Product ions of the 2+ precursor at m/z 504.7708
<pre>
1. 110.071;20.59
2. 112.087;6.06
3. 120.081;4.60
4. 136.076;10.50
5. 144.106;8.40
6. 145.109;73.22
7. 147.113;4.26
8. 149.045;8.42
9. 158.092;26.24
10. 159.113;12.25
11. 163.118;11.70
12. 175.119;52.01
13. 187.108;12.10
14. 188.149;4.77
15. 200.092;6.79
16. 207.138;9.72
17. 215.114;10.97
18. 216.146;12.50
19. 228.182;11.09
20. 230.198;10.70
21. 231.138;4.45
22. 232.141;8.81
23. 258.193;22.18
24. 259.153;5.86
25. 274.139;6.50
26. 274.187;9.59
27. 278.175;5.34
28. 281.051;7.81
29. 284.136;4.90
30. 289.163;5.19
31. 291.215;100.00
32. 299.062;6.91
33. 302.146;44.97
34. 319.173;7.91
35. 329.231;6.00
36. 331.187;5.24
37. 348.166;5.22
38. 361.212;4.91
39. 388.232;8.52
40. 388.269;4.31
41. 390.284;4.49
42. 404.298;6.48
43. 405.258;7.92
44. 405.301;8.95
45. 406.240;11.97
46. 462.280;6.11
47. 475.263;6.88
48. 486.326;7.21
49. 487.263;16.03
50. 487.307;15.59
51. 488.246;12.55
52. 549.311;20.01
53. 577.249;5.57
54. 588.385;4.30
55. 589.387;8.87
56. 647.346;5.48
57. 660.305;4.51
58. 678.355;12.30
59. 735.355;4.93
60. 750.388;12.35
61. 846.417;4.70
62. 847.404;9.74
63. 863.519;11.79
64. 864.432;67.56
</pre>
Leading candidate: [iTRAQ4plex]-NSFQNVR
Confidence: high
Monoisotopic mass: 1007.5270 Da
Share of listed intensity explained: 23%
Bond coverage: 4 of 6
Protein's organism: Mus musculus
Neutral mass: 1007.527 Da
Annotated peaks:
m/z 112.087: immonium R-NH3
m/z 120.081: immonium F
m/z 145.109: cleaved tag
m/z 158.092: y1-NH3+
m/z 175.119: y1+
m/z 259.153: b1+
m/z 274.187: y2+
m/z 388.232: y3+
m/z 735.355: b5+
m/z 750.388: y6+

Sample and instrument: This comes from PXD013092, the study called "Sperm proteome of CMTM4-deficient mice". The sample was obtained from Mus musculus. Sample details: material: sperm; itraq mix: Cmtm4 knockout and wild type. Proteolysis: trypsin. What were the spectra measured on? Q Exactive.